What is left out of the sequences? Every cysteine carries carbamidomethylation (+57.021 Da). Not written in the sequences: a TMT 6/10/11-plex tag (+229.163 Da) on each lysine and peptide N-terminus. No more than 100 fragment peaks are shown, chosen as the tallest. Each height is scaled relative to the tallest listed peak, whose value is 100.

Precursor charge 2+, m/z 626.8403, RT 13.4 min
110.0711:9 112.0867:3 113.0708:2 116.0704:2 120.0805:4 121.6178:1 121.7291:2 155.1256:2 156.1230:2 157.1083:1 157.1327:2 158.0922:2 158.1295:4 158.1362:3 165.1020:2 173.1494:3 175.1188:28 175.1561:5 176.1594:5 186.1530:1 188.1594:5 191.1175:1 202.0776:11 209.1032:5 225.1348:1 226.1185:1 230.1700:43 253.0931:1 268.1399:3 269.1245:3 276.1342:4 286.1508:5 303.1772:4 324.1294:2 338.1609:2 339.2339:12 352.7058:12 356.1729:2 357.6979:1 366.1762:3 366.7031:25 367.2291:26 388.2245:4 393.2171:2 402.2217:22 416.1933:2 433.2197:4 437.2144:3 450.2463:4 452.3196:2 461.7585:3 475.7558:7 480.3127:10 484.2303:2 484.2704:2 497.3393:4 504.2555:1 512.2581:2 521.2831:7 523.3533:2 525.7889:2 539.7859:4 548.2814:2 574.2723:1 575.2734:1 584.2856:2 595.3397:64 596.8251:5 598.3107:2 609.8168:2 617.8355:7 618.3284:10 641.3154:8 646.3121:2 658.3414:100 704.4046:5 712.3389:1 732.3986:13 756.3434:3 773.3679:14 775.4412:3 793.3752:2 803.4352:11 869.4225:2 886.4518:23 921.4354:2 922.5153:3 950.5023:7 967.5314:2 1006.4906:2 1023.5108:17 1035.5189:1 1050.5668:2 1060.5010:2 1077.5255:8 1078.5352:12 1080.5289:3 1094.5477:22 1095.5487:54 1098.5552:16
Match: HLDHAFQR
Conf.: high
Calculated mass: 1251.6675 Da
Bonds covered: 7 of 7
Residues the ladder does not order: none
Peaks accounted for: 175.1188 -> y1; 303.1772 -> y2; 450.2463 -> y3; 521.2831 -> y4; 658.3414 -> y5; 773.3679 -> y6; 886.4518 -> y7; 367.2291 -> b1; 480.3127 -> b2; 595.3397 -> b3; 732.3986 -> b4; 366.7031 -> b4++; 803.4352 -> b5; 402.2217 -> b5++; 950.5023 -> b6; 475.7558 -> b6++; 539.7859 -> b7++; 157.1083 -> y1-H2O; 158.0922 -> y1-NH3; 286.1508 -> y2-NH3; 433.2197 -> y3-NH3; 504.2555 -> y4-NH3; 641.3154 -> y5-NH3; 756.3434 -> y6-NH3; 869.4225 -> y7-NH3; 357.6979 -> b4-H2O++; 393.2171 -> b5-H2O++; 339.2339 -> a1; 452.3196 -> a2; 704.4046 -> a4; 775.4412 -> a5; 922.5153 -> a6; 617.8355 -> parent-H2O++; 618.3284 -> parent-NH3++; 209.1032 -> int(HA); 253.0931 -> int(DH); 276.1342 -> int(FQ); 324.1294 -> int(DHA); 356.1729 -> int(HAF); 366.1762 -> int(LDH); 437.2144 -> int(LDHA); 484.2303 -> int(HAFQ); 110.0711 -> H immonium; 112.0867 -> R-NH3 immonium; 120.0805 -> F immonium; 230.1700 -> whole tag

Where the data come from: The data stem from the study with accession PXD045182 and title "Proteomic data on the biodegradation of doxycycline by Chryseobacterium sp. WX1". Sample organism: Chryseobacterium sp. P567. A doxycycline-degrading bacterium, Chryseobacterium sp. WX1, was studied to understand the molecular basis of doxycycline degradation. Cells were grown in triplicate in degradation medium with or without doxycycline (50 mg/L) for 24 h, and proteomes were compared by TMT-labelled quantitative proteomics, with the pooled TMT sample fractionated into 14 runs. Recorded for this sample: strain: WX1; material: cells; time: 24 h; medium: doxycycline degradation medium. Protease used: trypsin. Acquisition: HCD on Orbitrap Exploris 480.